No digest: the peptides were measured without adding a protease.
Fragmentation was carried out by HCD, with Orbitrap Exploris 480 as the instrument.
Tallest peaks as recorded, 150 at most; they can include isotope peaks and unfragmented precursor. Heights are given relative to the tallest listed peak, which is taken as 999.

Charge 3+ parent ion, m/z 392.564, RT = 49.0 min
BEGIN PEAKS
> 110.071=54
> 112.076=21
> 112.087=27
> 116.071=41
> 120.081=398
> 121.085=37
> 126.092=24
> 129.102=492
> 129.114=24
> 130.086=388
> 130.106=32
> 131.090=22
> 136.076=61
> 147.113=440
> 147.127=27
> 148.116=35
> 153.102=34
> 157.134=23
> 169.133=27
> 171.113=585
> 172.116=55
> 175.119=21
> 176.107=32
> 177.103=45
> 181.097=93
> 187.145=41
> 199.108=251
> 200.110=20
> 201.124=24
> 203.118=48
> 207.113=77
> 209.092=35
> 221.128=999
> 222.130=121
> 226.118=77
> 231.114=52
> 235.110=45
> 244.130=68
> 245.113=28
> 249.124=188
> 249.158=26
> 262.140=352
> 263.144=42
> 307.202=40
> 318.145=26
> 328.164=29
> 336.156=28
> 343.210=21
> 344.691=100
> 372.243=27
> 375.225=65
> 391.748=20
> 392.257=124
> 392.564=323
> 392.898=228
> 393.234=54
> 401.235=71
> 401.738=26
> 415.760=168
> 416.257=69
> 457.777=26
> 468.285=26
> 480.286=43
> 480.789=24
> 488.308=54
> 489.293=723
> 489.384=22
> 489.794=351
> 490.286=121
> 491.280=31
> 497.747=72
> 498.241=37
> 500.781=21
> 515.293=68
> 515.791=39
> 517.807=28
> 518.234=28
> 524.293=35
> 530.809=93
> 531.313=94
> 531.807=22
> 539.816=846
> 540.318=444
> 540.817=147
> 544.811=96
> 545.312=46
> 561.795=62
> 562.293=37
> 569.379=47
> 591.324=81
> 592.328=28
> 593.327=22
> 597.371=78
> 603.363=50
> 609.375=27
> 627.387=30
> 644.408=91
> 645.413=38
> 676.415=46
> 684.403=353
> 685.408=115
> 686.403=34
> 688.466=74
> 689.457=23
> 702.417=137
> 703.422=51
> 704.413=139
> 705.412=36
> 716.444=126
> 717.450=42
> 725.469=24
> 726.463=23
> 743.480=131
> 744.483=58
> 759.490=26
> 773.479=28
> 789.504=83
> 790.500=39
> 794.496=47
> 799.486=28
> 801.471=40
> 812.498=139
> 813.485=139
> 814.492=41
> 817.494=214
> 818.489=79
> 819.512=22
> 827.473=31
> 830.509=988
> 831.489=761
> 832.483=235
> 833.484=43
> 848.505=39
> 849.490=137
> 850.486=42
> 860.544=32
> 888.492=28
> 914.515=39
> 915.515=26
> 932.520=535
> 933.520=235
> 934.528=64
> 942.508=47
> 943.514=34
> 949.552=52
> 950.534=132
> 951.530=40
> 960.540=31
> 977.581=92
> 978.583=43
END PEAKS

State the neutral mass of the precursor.
(m/z − 1.00728) × 3 = 1174.670 Da.

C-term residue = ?
Lysine (K).

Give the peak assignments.
147.113  y1 +K
262.140  y2 +D
375.225  y3 +I
488.308  y4 +I
644.408  y5 +R
743.480  y6 +V
372.243  y6^2
830.509  y7 +S
415.760  y7^2
977.581  y8 +F
489.293  y8^2
539.816  y9^2 +T
199.108  b2 +PT
344.691  b6^2
401.235  b7^2 +I
457.777  b8^2 +I
515.293  b9^2 +D
129.102  y1-H2O
130.086  y1-NH3
244.130  y2-H2O
245.113  y2-NH3
627.387  y5-NH3
725.469  y6-H2O
812.498  y7-H2O
813.485  y7-NH3
480.286  y8-H2O^2
530.809  y9-H2O^2
181.097  b2-H2O
328.164  b3-H2O
171.113  a2
392.564  precursor^3
207.113  FS-CO internal
221.128  TF-CO internal
231.114  TF-H2O internal
235.110  FS internal
249.124  TF internal
318.145  TFS-H2O internal
336.156  TFS internal
343.210  SVR internal
112.087  R-NH3 immonium
120.081  F immonium
129.114  R immonium
121.085  F immonium iso1
130.106  y1-H2O iso1
131.090  y1-NH3 iso1
148.116  y1 iso1
172.116  a2 iso1
200.110  b2 iso1
222.130  TF-CO internal iso1
263.144  y2 iso1
392.898  precursor^3 iso1
393.234  precursor^3 iso2
401.738  b7^2 iso1
416.257  y7^2 iso1
480.789  y8-H2O^2 iso1
489.794  y8^2 iso1
515.791  b9^2 iso1
531.313  y9-H2O^2 iso1
540.318  y9^2 iso1
540.817  y9^2 iso2
645.413  y5 iso1
744.483  y6 iso1
814.492  y7-NH3 iso1
978.583  y8 iso1

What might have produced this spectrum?
PTFSVRIIDK
Confidence in the match: 0.99

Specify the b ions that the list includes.
b2, b6, b7, b8 and b9.

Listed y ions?
y1, y2, y3, y4, y5, y6, y7, y8 and y9.

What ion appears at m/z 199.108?
m/z 199.108 corresponds to b2, i.e. the first 2 residues (PT), charge 1+.